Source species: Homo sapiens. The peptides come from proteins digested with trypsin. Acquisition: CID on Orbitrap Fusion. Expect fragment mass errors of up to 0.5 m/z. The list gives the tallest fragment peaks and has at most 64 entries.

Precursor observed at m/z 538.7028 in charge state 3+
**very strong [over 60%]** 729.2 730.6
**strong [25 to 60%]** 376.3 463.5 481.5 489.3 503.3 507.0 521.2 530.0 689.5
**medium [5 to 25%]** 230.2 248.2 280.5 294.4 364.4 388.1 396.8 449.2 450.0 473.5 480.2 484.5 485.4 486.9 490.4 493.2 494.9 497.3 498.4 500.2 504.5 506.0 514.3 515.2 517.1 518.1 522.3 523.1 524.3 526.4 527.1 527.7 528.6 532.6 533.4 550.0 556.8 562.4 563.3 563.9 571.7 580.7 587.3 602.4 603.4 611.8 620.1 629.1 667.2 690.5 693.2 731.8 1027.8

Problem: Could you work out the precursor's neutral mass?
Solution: Subtract 1.00728 from the m/z and multiply the result by 3: 1613.087 Da.

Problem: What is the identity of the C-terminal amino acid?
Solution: K, that is, lysine.

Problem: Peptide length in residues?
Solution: The peptide has 8 residues.

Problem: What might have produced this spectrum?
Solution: [TMT6plex]-K[TMT6plex]PAK[Acetyl]SILK[TMT6plex] (confidence 99%)

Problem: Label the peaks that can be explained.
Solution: 294.4 -> b1++, 376.3 -> y1+, 463.5 -> b4++, 489.3 -> y2+, 490.4 -> y2+ isotope, 507.0 -> b5++, 514.3 -> y7++, 563.3 -> b6++, 587.3 -> b1+, 602.4 -> y3+, 620.1 -> b7++, 689.5 -> y4+, 690.5 -> y4+ isotope, 1027.8 -> y7+

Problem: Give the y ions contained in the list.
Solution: y1, y2, y3, y4 and y7.

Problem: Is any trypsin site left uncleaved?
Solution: No site was missed.

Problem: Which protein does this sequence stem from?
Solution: Regulation of nuclear pre-mRNA domain-containing protein 2 (RPRD2, Q5VT52), residues 852 to 859.

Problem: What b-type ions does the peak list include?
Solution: b1, b4, b5, b6 and b7.